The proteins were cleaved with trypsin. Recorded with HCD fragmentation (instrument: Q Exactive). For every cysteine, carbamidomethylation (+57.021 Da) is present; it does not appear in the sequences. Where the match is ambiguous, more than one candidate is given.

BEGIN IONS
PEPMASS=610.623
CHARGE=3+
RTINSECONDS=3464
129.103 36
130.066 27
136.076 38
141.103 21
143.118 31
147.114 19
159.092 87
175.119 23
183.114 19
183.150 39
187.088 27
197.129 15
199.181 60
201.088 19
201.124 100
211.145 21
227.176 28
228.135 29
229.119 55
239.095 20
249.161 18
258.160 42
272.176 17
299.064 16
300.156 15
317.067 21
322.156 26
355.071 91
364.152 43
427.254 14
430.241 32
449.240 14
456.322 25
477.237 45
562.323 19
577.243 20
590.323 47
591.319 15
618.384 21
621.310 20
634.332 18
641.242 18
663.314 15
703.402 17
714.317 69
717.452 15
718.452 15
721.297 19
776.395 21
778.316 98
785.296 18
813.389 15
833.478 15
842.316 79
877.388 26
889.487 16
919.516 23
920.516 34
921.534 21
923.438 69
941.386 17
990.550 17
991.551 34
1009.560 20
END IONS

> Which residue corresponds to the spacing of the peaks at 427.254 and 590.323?
Observed difference: 163.069. Matching residue: tyrosine (Y). Residue mass: 163.063.

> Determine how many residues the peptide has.
It contains 16 residues.

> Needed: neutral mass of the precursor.
(m/z − 1.00728) × 3 = 1828.847 Da.

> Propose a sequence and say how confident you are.
IIAEYIWVGGSGM(ox)DM(ox)R [firm]

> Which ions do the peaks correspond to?
mz,ion
136.076,Y immonium
159.092,W immonium
175.119,y1
199.181,a2
227.176,b2
322.156,y2
364.152,internal AEY
427.254,b4
477.237,internal IAEY
562.323,a5
577.243,y5-CH4SO
590.323,b5
641.242,y5
703.402,b6
721.297,y7-CH4SO
778.316,y8-CH4SO
785.296,y7
842.316,y8
877.388,y9-CH4SO
889.487,b7
941.386,y9

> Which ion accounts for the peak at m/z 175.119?
m/z 175.119: y1, the last residue (R), charge 1+.

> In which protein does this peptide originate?
Glutamine synthetase cytosolic isozyme 1-1 (GLN1-1, Q56WN1, Arabidopsis thaliana), residues 19 to 34; the same sequence is also encoded elsewhere (other genes: 4).

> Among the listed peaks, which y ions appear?
y1, y2, y5, y7, y8 and y9.

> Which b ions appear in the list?
b2, b4, b5, b6 and b7.